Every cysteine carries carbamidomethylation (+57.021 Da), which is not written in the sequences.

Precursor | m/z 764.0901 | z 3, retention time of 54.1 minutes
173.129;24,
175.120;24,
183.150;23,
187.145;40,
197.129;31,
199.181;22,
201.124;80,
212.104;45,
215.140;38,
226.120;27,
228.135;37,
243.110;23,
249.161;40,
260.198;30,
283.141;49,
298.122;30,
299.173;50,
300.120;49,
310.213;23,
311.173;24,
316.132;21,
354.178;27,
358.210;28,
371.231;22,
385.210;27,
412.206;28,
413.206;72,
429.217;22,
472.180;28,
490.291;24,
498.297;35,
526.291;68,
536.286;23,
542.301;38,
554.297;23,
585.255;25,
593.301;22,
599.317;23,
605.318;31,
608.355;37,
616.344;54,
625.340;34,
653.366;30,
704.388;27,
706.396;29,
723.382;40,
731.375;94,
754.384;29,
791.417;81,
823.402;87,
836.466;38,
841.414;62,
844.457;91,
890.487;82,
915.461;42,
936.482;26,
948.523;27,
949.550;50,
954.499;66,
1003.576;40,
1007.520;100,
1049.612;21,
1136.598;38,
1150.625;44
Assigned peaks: 201.124 a2, 358.210 y3, 608.355 y5, 723.382 y6, 836.466 y7, 949.550 y8
Top candidate: DIPGQASLVFDVVLLDLHNPK, probability 0.90
Modifications: none | Formula: C105H168N26O31 | Monoisotopic mass: 2289.2369 Da | Mass error: +5.1 ppm | Matched intensity: 11% | Backbone bonds with an ion: 5 of 20 | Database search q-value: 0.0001 | Protein match: peptidylprolyl isomerase (FKBP9, H0WCW3) | Protein positions: 206-226 | Protein's organism: Cavia porcellus
Further peaks fit a co-eluting peptide: LPSDLPMSLLTLYLDNNQIK, charge 3, m/z 763.42; its peaks: 260.198 y2, 413.206 b4, 526.291 b5, 616.344 y5, 731.375 y6, 754.384 b7, 841.414 b8, 844.457 y7, 954.499 b9, 1007.520 y8

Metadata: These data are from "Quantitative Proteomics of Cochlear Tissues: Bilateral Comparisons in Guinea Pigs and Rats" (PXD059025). Species in the dataset: Rattus norvegicus and Cavia porcellus. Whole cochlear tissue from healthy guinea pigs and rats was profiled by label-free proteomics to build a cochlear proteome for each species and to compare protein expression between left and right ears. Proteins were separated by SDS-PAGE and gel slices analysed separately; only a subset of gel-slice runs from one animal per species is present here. Experimental condition: run type: fraction series; material: cochlea (whole tissue); health: healthy; extract: SDS-PAGE in-gel trypsin digest; fraction: gel slice 4. Proteolytic enzyme: trypsin. Instrument: Q Exactive, HCD.